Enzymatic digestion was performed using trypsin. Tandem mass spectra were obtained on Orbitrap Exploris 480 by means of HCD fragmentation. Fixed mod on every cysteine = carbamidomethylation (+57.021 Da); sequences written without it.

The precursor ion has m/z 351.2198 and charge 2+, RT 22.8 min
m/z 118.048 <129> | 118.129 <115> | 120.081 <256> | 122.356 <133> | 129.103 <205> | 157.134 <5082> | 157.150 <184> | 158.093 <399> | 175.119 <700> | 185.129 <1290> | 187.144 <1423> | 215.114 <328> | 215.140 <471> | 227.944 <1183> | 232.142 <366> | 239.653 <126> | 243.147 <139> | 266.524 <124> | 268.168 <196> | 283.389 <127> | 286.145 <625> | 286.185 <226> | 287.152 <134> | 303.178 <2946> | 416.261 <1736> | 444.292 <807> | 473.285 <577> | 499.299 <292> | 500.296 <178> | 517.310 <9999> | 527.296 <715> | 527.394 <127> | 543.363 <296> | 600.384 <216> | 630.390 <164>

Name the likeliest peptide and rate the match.
AITIAGR
Est. probability: 0.99

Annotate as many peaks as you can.
157.13 a2, 158.09 y1-NH3, 175.12 y1, 185.13 b2, 187.14 internal IT-CO, 215.11 y2-NH3, 215.14 internal IT, 232.14 y2, 268.17 b3-H2O, 303.18 y3, 416.26 y4, 499.30 y5-H2O, 517.31 y5, 630.39 y6